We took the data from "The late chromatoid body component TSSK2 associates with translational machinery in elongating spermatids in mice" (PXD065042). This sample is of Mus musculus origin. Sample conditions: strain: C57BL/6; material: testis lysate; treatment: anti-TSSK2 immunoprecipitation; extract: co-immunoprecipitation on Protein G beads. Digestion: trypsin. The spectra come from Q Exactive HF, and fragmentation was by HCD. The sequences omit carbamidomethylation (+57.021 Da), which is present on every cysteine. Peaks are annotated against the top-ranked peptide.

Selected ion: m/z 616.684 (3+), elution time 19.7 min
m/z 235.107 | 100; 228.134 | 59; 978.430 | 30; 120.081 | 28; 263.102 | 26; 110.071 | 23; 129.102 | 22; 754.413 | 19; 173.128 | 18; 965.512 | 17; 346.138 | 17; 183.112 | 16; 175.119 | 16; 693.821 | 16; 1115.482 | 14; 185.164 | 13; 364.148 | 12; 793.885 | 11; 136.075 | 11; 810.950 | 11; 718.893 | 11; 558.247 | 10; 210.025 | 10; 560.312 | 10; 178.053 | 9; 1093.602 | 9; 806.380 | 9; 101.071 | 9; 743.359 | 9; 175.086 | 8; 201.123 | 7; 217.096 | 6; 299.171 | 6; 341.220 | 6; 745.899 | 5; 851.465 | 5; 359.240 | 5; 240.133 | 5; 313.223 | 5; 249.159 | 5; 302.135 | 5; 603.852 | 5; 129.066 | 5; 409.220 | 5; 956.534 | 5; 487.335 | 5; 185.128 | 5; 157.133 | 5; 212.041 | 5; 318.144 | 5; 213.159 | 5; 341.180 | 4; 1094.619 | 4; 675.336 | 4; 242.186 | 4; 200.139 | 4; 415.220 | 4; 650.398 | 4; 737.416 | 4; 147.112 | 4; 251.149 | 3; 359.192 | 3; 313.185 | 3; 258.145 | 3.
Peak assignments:
- a2, 101.071
- b2, 129.066
- imm Y, 136.075
- y1, 175.119
- a3, 200.139
- b3, 228.134
- internal-ATE, 302.135
- a4, 313.223
- b4, 341.220
- y3, 359.240
- internal-IATE, 415.220
- y4, 487.335
- y10++, 603.852
- y5, 650.398
- y12++, 718.893
- y13-NH3++, 745.899
- y13++, 754.413
- y14++, 810.950
- y7, 851.465
- y8, 965.512
- y9, 1093.602
Leading candidate: GAVIATELKNNSYKLAR
Confidence in the match: very strong
Modifications: none | Molecular formula: C81H138N24O25 | Intensity explained: 30% | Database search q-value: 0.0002 | Source protein: Eukaryotic translation initiation factor 3 subunit D (Eif3d, O70194) | Position in protein: 418-434 | Taxon: Mus musculus | Observed mass: 1847.030 Da | Stretches of unproven order: G1-A2, T6-E7, N11-S12, L15-A16
Probably co-isolated: DFTVSALHGDMDQKER (3+), giving b2 263.102, b3 364.148, y4 560.312, y5 675.336, y6 806.380, y8 978.430, y9 1115.482